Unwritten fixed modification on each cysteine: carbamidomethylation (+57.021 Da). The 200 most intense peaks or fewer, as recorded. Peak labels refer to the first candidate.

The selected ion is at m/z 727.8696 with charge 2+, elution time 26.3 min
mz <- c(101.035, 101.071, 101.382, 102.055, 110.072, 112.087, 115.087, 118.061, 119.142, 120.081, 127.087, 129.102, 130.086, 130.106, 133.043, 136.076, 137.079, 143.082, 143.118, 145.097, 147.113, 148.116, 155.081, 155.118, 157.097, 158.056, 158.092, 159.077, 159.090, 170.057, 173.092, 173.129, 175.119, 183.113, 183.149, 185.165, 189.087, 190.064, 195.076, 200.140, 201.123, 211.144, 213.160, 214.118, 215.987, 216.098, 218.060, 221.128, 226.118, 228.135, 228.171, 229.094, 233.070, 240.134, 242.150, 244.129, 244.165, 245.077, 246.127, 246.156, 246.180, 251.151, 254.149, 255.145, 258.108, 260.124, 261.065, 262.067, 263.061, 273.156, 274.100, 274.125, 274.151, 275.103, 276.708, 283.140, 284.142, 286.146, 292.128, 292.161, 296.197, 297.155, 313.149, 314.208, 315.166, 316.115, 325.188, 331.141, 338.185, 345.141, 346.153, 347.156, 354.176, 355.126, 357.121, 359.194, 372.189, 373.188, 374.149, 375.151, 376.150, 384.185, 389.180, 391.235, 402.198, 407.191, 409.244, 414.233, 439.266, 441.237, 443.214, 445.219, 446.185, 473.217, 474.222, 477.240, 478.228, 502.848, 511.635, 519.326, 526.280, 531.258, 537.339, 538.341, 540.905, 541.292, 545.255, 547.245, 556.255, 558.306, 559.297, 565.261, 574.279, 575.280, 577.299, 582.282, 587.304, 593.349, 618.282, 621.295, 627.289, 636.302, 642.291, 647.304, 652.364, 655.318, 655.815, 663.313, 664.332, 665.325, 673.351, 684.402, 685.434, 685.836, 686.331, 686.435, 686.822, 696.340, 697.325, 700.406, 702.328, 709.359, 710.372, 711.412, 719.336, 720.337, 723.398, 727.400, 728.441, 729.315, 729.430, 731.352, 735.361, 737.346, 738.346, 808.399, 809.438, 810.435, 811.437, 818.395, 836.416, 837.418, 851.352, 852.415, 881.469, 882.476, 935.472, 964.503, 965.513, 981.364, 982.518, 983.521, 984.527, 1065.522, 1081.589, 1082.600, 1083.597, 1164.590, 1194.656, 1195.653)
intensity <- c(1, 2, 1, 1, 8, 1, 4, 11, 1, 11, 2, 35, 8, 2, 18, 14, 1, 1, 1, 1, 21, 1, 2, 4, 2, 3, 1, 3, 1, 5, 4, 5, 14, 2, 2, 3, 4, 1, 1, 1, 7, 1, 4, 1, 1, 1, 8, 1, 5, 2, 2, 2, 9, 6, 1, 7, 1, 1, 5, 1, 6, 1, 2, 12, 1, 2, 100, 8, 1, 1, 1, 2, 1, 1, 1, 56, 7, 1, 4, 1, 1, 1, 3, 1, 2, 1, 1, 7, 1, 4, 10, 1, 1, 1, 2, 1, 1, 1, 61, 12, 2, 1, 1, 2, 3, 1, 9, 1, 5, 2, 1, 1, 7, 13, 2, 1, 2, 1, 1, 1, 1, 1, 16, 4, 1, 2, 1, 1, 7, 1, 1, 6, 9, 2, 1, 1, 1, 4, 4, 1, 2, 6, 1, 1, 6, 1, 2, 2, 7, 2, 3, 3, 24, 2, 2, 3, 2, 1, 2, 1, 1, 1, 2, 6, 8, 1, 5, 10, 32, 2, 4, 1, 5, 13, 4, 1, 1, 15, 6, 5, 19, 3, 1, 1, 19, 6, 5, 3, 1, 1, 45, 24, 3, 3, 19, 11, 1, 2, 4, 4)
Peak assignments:
mz,ion
147.113,y1
246.180,y2
409.244,y3
537.339,y4
652.364,y5
723.398,y6
810.435,y7
881.469,y8
441.237,y8^2
982.518,y9
1081.589,y10
541.292,y10^2
101.035,b1
261.065,b2
374.149,b3
473.217,b4
129.102,y1-18
130.086,y1-17
228.171,y2-18
391.235,y3-18
519.326,y4-18
964.503,y9-18
556.255,b5-18
627.289,b6-18
233.070,a2
346.153,a3
445.219,a4
145.097,internal TA-28
155.081,internal TA-18
159.077,internal AS
173.092,internal TA
173.129,internal VT-28
183.113,internal VT-18
185.165,internal LV-28
201.123,internal VT
213.160,internal LV
244.129,internal DK
260.124,internal TAS
296.197,internal LVT-18
314.208,internal LVT
315.166,internal ADK
345.141,internal ASAD
359.194,internal VTAS
373.188,internal CLV
402.198,internal SADK
407.191,internal DKY
478.228,internal ADKY
133.043,imm C(cam)
136.076,imm Y
130.106,y1-18 iso1
137.079,imm Y iso1
148.116,y1 iso1
262.067,b2 iso1
347.156,a3 iso1
375.151,b3 iso1
474.222,b4 iso1
538.341,y4 iso1
811.437,y7 iso1
882.476,y8 iso1
965.513,y9-18 iso1
983.521,y9 iso1
984.527,y9 iso2
1082.600,y10 iso1
1083.597,y10 iso2
Peptide: (carb)-GCLVTASADKYVK (99%)
Formula: C62H103N17O21S | Monoisotopic mass: 1453.7235 Da | Error: +0.8 ppm | Matched intensity: 54% | Bonds covered: 12 of 12 | Protein match: Periodic tryptophan protein 1 homolog (PWP1, Q13610) | Measured neutral mass: 1453.725 Da | Order not fixed by the main ion series: none

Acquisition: Source organism: Homo sapiens. Sample conditions: material: lung tissue; clinical group: lung squamous cell carcinoma tumor; method: label-free LC-MS/MS, Q Exactive, basic reversed-phase fractionation; fraction: bRPLC fraction 12. Digestion was done with trypsin. Tandem mass spectra were obtained by HCD.